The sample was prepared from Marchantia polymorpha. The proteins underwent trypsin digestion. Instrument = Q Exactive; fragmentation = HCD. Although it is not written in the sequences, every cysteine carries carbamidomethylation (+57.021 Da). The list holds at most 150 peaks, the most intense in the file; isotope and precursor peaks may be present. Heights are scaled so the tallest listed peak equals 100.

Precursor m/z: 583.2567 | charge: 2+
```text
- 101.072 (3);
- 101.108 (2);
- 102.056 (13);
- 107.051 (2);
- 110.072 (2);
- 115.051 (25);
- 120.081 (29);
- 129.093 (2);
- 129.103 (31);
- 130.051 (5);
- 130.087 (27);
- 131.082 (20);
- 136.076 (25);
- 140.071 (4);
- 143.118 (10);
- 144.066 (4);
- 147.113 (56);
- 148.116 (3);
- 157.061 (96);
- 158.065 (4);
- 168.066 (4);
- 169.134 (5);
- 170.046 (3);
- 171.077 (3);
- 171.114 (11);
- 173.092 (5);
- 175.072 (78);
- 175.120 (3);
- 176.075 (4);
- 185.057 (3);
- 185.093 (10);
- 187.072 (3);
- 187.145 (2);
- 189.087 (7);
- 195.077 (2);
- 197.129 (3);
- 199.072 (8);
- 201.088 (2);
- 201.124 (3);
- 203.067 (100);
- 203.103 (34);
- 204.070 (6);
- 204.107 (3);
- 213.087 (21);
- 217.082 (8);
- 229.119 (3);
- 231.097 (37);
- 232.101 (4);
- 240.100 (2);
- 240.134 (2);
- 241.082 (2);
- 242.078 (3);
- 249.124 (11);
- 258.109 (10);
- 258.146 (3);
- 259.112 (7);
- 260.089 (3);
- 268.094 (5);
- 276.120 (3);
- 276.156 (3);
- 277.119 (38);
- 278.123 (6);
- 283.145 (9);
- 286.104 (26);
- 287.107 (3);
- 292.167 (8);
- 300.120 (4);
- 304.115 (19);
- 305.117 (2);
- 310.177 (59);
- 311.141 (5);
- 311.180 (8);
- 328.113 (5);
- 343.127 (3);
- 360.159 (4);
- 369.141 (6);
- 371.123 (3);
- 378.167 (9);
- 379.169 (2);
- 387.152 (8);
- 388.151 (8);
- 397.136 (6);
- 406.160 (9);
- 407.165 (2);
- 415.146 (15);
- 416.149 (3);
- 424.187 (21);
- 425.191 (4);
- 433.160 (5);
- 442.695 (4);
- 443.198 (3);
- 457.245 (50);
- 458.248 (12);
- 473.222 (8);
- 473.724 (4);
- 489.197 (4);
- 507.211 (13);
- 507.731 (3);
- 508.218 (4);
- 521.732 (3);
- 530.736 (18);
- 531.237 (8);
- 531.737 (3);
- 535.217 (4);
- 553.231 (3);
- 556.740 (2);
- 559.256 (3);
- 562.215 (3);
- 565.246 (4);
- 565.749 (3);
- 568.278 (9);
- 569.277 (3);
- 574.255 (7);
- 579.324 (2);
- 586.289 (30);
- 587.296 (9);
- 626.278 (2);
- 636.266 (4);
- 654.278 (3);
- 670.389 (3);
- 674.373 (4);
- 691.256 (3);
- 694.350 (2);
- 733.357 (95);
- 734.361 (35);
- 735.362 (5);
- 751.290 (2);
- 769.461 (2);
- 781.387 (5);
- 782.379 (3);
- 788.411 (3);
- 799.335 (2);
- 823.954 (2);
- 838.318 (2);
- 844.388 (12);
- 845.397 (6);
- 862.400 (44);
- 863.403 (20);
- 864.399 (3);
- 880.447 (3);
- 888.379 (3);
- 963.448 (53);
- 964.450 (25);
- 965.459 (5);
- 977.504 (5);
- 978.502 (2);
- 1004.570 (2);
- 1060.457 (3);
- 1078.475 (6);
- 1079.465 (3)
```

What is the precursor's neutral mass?
(m/z − 1.00728) × 2 = 1164.499 Da.

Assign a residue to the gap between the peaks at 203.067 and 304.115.
The residue matching the gap of 101.048 is threonine (T), residue mass 101.048.

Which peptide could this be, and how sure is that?
SDTEFEFYK, confident, 99%

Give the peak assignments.
immonium K 101.108
immonium E 102.056
immonium F 120.081
y1-H2O 129.103
y1-NH3 130.087
immonium Y 136.076
y1 147.113
y1 M+1 148.116
a2 175.072
a2 M+1 176.075
b2-H2O 185.057
int(DT-CO) 189.087
int(DT-H2O) 199.072
b2 203.067
int(TE-CO) 203.103
b2 M+1 204.070
int(TE-CO) M+1 204.107
int(TE-H2O) 213.087
int(DT) 217.082
int(TE) 231.097
int(TE) M+1 232.101
int(EF-CO) 249.124
a3 276.120
int(EF) 277.119
int(EF) M+1 278.123
int(FY-CO) 283.145
b3-H2O 286.104
b3-H2O M+1 287.107
y2-H2O 292.167
b3 304.115
b3 M+1 305.117
y2 310.177
int(FY) 311.141
y2 M+1 311.180
int(TEF-H2O) 360.159
int(TEF) 378.167
int(TEF) M+1 379.169
int(EFE-H2O) 388.151
int(EFE) 406.160
int(EFE) M+1 407.165
b4-H2O 415.146
b4-H2O M+1 416.149
int(FEF) 424.187
int(FEF) M+1 425.191
b4 433.160
y3 457.245
y3 M+1 458.248
y7-H2O²⁺ 473.222
y7-H2O²⁺ M+1 473.724
int(TEFE) 507.211
int(TEFE) M+1 508.218
y8-H2O²⁺ 530.736
y8-H2O²⁺ M+1 531.237
y8-H2O²⁺ M+2 531.737
int(EFEF) 553.231
b5-H2O 562.215
y4-H2O 568.278
y4-H2O M+1 569.277
precursor-H2O²⁺ 574.255
y4 586.289
y4 M+1 587.296
b6-H2O 691.256
y5 733.357
y5 M+1 734.361
y5 M+2 735.362
y6-H2O 844.388
y6-H2O M+1 845.397
y6 862.400
y6 M+1 863.403
y6 M+2 864.399
y7 963.448
y7 M+1 964.450
y7 M+2 965.459
y8-H2O 1060.457
y8 1078.475
Likely co-fragmented peptide: ATGKIAQVPVSDAYLGR/3 at m/z 582.66, with b2 173.092, y1 175.120, y5 579.324, b7 670.389, y6 694.350, b8 769.461, y7 781.387, y9 977.504